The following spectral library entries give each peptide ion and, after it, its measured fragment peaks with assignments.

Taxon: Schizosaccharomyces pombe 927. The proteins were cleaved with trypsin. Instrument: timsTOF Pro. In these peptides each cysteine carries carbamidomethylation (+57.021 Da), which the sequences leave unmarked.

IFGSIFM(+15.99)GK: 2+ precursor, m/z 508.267
- 214.122:6
- 229.138:5
- 230.157:6
- 233.159:15
- 234.140:5
- 245.132:9
- 258.142:8
- 269.087:6
- 274.117:10 (int FGS-H2O)
- 287.171:12 (y3-CH4SO)
- 287.181:10
- 289.152:5
- 292.122:7
- 292.130:5 (int FGS)
- 293.135:5
- 295.107:11
- 295.115:13
- 295.123:5
- 318.178:8 (b3)
- 351.173:21 (y3)
- 351.199:5
- 353.135:7
- 360.035:6
- 372.144:5
- 387.019:19
- 387.204:7 (b4-H2O)
- 399.200:11
- 405.213:21 (b4)
- 407.211:5
- 430.201:7
- 431.195:7
- 434.238:36 (y4-CH4SO)
- 439.187:5
- 456.291:5
- 456.717:5
- 469.781:5
- 481.190:5
- 488.254:7
- 490.252:8
- 496.177:6
- 498.242:34 (y4)
- 499.235:26
- 500.101:13
- 524.257:8
- 524.279:10
- 545.271:9
- 547.322:12 (y5-CH4SO)
- 552.237:8
- 552.285:6
- 556.212:5
- 569.329:7
- 590.313:7
- 611.326:27 (y5)
- 634.355:15 (y6-CH4SO)
- 680.344:6 (y6-H2O)
- 691.380:94 (y7-CH4SO)
- 698.351:44 (y6)
- 743.267:6
- 755.375:46 (y7)
- 756.382:97
- 821.431:7
- 838.449:100 (y8-CH4SO)
- 862.418:5
- 902.446:53 (y8)
ID confidence: 0.99